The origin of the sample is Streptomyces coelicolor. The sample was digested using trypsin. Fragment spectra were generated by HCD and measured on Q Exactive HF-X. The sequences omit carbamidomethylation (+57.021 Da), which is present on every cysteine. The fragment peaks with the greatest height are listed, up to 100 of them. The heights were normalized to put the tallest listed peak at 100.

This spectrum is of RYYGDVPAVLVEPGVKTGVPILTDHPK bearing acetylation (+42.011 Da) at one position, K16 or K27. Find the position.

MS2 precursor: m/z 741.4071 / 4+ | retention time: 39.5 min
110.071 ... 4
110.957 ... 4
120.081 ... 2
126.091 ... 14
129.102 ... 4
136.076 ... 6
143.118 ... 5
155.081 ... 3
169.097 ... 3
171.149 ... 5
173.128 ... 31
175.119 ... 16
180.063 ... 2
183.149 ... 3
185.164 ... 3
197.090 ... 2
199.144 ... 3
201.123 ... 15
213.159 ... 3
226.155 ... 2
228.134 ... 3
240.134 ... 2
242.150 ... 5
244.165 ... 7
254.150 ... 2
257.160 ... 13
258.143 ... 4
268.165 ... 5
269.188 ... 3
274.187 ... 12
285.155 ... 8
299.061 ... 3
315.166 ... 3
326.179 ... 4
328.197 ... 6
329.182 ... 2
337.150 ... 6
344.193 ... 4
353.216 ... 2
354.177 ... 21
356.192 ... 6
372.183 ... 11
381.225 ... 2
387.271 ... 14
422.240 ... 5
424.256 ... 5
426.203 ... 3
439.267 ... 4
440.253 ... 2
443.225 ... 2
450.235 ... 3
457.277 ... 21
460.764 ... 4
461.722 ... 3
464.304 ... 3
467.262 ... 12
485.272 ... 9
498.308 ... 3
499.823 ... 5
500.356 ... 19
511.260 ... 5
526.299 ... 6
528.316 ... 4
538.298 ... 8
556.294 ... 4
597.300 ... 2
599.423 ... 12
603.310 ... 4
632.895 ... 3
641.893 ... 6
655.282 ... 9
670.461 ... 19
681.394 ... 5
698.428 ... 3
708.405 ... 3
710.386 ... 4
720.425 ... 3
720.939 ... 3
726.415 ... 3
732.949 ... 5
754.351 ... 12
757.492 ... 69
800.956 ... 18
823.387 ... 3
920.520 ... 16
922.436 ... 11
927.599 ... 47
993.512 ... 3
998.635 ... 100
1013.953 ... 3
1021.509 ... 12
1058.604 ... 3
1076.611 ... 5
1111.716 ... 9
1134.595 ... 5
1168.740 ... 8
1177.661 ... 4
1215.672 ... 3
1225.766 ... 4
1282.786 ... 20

The signal assigned to y2 at 244.165, y8 at 920.520 and y10 at 1076.611 is compatible with K16 and not with K27. The modification resides on K16; written in full, RYYGDVPAVLVEPGVK(+42.01)TGVPILTDHPK.

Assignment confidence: confident
Labelled peaks: 110.071 immonium H; 126.091 immonium K(ac)-NH3; 129.102 y1-H2O; 136.076 immonium Y; 143.118 immonium K(ac); 226.155 y2-H2O; 244.165 y2; 381.225 y3; 426.203 b7++; 460.764 y8++; 461.722 b8++; 511.260 b9++; 597.300 y5; 655.282 b5; 710.386 y6; 754.351 b6; 800.956 y15++; 920.520 y8; 922.436 b8; 993.512 a9; 1021.509 b9; 1058.604 y10-H2O; 1076.611 y10; 1134.595 b10; 1177.661 y11